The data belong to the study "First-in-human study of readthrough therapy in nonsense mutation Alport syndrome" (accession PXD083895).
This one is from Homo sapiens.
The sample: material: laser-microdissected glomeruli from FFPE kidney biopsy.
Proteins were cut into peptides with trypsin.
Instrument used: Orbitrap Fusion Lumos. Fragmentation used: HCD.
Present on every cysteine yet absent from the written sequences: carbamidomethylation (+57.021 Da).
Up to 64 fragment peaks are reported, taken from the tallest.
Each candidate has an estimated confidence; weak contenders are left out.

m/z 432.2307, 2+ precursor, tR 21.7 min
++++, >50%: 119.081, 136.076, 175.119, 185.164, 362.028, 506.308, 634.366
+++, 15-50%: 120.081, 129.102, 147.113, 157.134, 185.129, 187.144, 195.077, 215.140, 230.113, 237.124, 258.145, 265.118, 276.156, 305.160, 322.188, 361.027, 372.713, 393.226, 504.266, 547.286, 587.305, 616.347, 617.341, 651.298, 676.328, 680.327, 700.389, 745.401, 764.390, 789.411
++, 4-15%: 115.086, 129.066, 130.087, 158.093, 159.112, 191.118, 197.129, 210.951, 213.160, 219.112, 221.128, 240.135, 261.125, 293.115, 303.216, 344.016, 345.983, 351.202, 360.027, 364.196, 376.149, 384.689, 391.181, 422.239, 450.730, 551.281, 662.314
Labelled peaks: {"129.102": "y1-H2O+", "130.087": "y1-NH3+", "147.113": "y1+", "185.164": "a2+", "213.160": "b2+", "258.145": "y2-H2O+", "276.156": "y2+", "391.181": "y3+", "504.266": "y4+", "587.305": "y5-CH4SO+", "651.298": "y5+", "700.389": "y6-CH4SO+", "764.390": "y6+"}
Proposed sequence: VLM(ox)LDEK (prob. 0.95)
Chemical formula: C37H66N8O13S; Backbone bonds with an ion: 6 of 6; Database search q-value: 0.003; Protein match: Glycine amidinotransferase, mitochondrial (GATM, P50440); Position in protein: 362-368; Residues the ladder does not order: none